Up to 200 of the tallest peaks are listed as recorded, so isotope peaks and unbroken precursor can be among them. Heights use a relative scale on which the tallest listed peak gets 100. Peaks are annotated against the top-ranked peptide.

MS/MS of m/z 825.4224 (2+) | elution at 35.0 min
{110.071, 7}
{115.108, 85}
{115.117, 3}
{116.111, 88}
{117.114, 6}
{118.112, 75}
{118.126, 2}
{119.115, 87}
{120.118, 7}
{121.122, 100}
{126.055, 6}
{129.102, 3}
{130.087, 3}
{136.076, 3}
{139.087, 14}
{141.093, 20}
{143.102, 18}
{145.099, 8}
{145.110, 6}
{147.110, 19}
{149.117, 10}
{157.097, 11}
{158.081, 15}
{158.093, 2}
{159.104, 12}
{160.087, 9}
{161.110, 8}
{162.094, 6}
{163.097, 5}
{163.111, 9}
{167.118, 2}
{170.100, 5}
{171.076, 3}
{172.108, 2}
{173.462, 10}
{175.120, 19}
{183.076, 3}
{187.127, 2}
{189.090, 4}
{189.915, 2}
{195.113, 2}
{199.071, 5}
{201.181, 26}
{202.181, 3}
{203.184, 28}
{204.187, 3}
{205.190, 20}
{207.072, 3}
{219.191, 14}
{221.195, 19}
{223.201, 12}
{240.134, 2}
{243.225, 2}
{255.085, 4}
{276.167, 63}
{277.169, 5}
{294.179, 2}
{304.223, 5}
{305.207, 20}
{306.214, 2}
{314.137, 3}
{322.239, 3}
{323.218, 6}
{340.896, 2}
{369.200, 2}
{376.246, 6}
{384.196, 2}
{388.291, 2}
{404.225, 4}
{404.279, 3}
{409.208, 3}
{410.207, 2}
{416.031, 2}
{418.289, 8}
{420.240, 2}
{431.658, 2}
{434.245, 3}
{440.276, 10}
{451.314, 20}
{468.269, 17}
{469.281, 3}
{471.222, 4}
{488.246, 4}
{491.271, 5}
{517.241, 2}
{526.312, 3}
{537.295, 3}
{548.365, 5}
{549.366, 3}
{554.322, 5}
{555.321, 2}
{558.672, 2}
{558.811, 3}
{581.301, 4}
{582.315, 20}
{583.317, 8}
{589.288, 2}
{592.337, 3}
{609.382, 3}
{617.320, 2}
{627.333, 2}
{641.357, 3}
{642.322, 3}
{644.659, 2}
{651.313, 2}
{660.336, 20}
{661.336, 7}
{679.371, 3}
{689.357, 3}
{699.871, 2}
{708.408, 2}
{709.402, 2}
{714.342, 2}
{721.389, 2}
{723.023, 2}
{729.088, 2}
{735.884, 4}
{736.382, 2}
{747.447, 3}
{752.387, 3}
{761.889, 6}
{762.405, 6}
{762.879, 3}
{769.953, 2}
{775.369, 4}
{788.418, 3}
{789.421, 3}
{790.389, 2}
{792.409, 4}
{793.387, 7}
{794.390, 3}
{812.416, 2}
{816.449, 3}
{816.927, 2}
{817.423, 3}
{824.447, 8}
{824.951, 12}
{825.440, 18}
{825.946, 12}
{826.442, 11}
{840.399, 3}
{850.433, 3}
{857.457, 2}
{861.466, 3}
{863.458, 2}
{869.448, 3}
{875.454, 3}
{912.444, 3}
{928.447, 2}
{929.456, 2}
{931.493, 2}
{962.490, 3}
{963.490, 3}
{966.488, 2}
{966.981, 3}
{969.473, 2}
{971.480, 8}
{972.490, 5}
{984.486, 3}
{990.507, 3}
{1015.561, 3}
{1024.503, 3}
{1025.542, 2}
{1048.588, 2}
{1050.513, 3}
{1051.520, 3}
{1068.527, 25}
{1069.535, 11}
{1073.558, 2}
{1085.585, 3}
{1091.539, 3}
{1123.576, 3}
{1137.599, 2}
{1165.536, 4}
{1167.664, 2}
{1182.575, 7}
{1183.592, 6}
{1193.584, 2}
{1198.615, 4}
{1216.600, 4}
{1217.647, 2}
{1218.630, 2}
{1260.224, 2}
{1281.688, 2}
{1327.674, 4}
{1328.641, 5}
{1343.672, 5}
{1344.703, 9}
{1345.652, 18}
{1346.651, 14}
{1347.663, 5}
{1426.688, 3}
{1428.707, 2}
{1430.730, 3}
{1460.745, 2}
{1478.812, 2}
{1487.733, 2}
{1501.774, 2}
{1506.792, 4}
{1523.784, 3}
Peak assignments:
115.108 tag reporter
115.117 tag reporter
116.111 tag reporter
117.114 tag reporter
118.112 tag reporter
119.115 tag reporter
120.118 tag reporter
121.122 tag reporter
136.076 Y immonium
158.093 y1-NH3+
175.120 y1+
276.167 y2+
277.169 y2+ isotope
294.179 internal PPV
314.137 internal TPD
409.208 internal PPVD
440.276 a1+
468.269 b1+
471.222 y4-NH3+
488.246 y4+
554.322 a2+
555.321 a2+ isotope
582.315 b2+
583.317 b2+ isotope
589.288 y5+
642.322 y6-H2O+
660.336 y6+
661.336 y6+ isotope
679.371 b3+
775.369 y7+
816.927 precursor-NH3++
817.423 precursor-NH3++ isotope
971.480 y9+
972.490 y9+ isotope
990.507 b6+
1050.513 y10-H2O+
1051.520 y10-H2O+ isotope
1068.527 y10+
1069.535 y10+ isotope
1165.536 y11-NH3+
1182.575 y11+
Sequence: (itraq8)-YNPPVDATPDTR
Confidence: confident
Explained intensity: 47%; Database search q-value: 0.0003; Taxon: Sus scrofa; Neutral mass: 1648.830 Da

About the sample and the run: The sample was obtained from Sus scrofa domesticus. Sample conditions: run type: fraction series; strain: Duroc x Landrace x Large White crossbred; material: longissimus dorsi skeletal muscle; multiplexed diets: control (1.31% lysine), lysine deficiency (0.83% lysine), lysine rescue, pooled reference; fraction: 8. For digestion, trypsin was used. MS/MS on Orbitrap Fusion, fragmentation by HCD.